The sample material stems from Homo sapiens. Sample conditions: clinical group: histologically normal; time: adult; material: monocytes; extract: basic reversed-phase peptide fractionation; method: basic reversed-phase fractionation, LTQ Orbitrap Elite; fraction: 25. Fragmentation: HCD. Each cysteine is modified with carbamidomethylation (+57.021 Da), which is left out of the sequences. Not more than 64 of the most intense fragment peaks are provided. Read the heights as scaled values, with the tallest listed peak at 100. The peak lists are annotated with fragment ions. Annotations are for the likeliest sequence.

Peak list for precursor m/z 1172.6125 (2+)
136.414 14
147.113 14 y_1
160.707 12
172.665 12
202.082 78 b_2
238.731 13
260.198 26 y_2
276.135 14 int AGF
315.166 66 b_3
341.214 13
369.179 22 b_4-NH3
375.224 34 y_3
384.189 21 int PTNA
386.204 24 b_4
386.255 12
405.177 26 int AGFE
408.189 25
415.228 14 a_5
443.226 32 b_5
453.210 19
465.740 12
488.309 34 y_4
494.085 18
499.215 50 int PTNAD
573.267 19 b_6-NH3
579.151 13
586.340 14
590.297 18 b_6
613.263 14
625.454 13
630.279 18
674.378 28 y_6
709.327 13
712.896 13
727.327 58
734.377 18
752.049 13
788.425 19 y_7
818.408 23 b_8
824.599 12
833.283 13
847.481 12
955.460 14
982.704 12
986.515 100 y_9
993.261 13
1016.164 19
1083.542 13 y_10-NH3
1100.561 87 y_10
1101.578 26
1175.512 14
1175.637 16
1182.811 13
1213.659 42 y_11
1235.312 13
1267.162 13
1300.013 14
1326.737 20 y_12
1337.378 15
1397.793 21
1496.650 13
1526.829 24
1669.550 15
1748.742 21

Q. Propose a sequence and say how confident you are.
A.
- SNLAGFEVEAIINPTNADIDLK: 90%